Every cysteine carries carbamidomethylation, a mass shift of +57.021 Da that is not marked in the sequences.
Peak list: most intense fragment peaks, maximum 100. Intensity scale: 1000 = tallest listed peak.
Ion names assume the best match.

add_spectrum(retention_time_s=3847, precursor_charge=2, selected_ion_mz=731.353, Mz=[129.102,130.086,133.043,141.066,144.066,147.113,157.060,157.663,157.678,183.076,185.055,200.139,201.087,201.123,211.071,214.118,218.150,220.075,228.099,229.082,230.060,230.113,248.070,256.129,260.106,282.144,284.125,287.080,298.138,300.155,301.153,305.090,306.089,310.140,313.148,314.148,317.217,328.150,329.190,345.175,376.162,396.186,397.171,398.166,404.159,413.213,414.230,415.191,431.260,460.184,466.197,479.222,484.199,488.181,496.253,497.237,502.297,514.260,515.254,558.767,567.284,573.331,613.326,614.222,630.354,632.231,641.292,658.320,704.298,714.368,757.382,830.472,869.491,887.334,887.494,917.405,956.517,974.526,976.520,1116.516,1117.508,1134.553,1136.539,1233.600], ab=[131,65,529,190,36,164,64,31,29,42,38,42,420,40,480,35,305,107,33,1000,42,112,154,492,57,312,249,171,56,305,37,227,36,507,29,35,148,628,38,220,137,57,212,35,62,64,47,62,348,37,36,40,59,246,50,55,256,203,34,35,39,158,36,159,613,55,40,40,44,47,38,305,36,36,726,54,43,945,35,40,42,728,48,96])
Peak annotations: y_1 +K = 147.11, y_2 +A = 218.15, y_3 +V = 317.22, y_4 +N = 431.26, y_5 +A = 502.30, y_6 +A = 573.33, y_7 +G = 630.35, y_9 +VT = 830.47, y_10 +G = 887.49, y_11 +S = 974.53, y_12 +C = 1134.55, b_2 +(ac)-DA = 229.08, b_3 +V = 328.15, b_4 +C = 488.18, b_6 +SG = 632.23, y_1-18 = 129.10, y_1-17 = 130.09, y_2-18 = 200.14, y_2-17 = 201.12, y_4-17 = 414.23, y_7-17 = 613.33, y_10-18 = 869.49, y_11-18 = 956.52, b_2-18 = 211.07, b_3-18 = 310.14, b_6-18 = 614.22, a_2 = 201.09, a_3 = 300.16, a_4 = 460.18, NV internal = 214.12, CS-28 internal = 220.08, CS-18 internal = 230.06, TGA internal = 230.11, CS internal = 248.07, VC internal = 260.11, CSG-18 internal = 287.08, TGAA internal = 301.15, CSG internal = 305.09, GAAN internal = 314.15, SGVT internal = 345.18, VCSG internal = 404.16, C(cam) immonium = 133.04
Likeliest peptide: (ac)-DAVCSGVTGAANVAK [99%]
PTMs: acetylation on the N-terminus
Chemical formula: C59H100N18O23S
Monoisotopic mass: 1460.6929 Da
Explained intensity: 76%
Bond coverage: 12 of 14
From protein: Perilipin-4 (PLIN4, Q96Q06)
Taxon: Homo sapiens

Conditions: Species sampled: Homo sapiens. Conditions of this sample: material: omental adipose tissue; method: label-free, Q Exactive. The enzyme used for digestion was trypsin. These are HCD spectra.